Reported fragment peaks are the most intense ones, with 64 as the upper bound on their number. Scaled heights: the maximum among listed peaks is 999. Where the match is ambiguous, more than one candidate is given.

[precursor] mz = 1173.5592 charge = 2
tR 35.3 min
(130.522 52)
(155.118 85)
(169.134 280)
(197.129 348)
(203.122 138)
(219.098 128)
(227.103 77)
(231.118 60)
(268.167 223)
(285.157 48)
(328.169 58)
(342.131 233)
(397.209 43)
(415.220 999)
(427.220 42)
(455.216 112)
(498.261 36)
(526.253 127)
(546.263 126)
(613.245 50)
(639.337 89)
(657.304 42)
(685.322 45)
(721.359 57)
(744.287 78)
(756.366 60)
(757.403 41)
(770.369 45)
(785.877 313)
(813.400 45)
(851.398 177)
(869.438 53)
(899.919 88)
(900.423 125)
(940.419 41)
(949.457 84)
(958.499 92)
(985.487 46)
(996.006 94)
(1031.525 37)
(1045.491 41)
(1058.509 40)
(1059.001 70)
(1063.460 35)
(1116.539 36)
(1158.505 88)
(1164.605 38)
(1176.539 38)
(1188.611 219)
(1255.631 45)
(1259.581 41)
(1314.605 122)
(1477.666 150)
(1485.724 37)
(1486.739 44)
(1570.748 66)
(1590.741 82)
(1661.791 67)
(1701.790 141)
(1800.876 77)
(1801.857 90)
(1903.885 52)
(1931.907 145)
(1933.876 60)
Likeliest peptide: VMPEDLALYRPAEGEEMPVAE
Posterior probability: 99%
Could also be: none close
PTMs: none | Chemical formula: C102H160N24O35S2 | Calculated mass: 2345.0919 Da | Mass error: +5.1 ppm | Explained intensity: 65% | Bonds covered: 11 of 20 | Organism: Nitratidesulfovibrio vulgaris
Fragment annotation:
(130.522 52) n/a
(155.118 85) n/a
(169.134 280) internal PV-CO
(197.129 348) internal PV
(203.122 138) a2
(219.098 128) y2
(227.103 77) internal PE
(231.118 60) b2
(268.167 223) internal PVA
(285.157 48) n/a
(328.169 58) b3
(342.131 233) internal PED
(397.209 43) y4-H2O
(415.220 999) y4
(427.220 42) n/a
(455.216 112) internal PEDL
(498.261 36) n/a
(526.253 127) internal PEDLA
(546.263 126) y5
(613.245 50) internal PAEGEE
(639.337 89) internal PEDLAL
(657.304 42) y6-H2O
(685.322 45) b6
(721.359 57) n/a
(744.287 78) n/a
(756.366 60) b7
(757.403 41) n/a
(770.369 45) n/a
(785.877 313) n/a
(813.400 45) n/a
(851.398 177) n/a
(869.438 53) b8
(899.919 88) n/a
(900.423 125) n/a
(940.419 41) n/a
(949.457 84) n/a
(958.499 92) n/a
(985.487 46) n/a
(996.006 94) n/a
(1031.525 37) n/a
(1045.491 41) n/a
(1058.509 40) y19^2+
(1059.001 70) n/a
(1063.460 35) n/a
(1116.539 36) n/a
(1158.505 88) y11
(1164.605 38) n/a
(1176.539 38) n/a
(1188.611 219) b10
(1255.631 45) n/a
(1259.581 41) n/a
(1314.605 122) y12
(1477.666 150) y13
(1485.724 37) b13
(1486.739 44) b13 iso1
(1570.748 66) n/a
(1590.741 82) y14
(1661.791 67) y15
(1701.790 141) n/a
(1800.876 77) b16
(1801.857 90) n/a
(1903.885 52) n/a
(1931.907 145) b17
(1933.876 60) n/a

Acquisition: The study covers Nitratidesulfovibrio vulgaris str. Hildenborough and Methanococcus maripaludis S2. The sample: material: whole cells; medium: CCMA medium, anaerobic, 37 °C; time: stationary phase. Digested with trypsin. Fragmentation by HCD; spectra measured on Orbitrap Exploris 480.